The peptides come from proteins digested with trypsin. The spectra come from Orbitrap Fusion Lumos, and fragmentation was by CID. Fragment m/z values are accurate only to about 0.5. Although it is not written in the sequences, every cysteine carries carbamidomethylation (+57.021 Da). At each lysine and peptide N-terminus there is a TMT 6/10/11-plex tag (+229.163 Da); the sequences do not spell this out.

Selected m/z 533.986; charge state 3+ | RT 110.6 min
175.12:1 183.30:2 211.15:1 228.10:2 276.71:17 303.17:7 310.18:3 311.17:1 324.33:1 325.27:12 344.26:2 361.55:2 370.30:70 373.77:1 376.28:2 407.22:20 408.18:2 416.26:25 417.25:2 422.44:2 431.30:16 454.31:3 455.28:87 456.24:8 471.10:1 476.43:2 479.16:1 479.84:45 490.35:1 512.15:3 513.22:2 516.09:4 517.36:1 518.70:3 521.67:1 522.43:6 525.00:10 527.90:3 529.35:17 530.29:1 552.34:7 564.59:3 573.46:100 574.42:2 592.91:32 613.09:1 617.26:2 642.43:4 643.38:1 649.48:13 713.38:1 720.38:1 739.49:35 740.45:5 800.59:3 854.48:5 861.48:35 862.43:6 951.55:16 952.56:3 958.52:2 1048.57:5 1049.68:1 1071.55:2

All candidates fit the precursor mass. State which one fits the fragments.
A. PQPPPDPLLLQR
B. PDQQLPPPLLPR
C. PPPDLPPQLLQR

PQPPPDPLLLQR, listed as A. Looking at matched b and y ions, we get 19 for A, 2 for B and 6 for C.

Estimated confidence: 99%
Annotated peaks: 303.17 y2+; 416.26 y3+; 529.35 y4+; 642.43 y5+; 739.49 y6+; 370.30 y6++; 854.48 y7+; 951.55 y8+; 476.43 y8++; 1048.57 y9+; 525.00 y9++; 573.46 y10++; 455.28 b2+; 552.34 b3+; 276.71 b3++; 325.27 b4++; 861.48 b6+; 431.30 b6++; 958.52 b7+; 479.84 b7++; 1071.55 b8+; 592.91 b9++; 649.48 b4+ or b10++; 417.25 y3+ isotope; 456.24 b2+ isotope; 530.29 y4+ isotope; 643.38 y5+ isotope; 740.45 y6+ isotope; 862.43 b6+ isotope; 952.56 y8+ isotope; 1049.68 y9+ isotope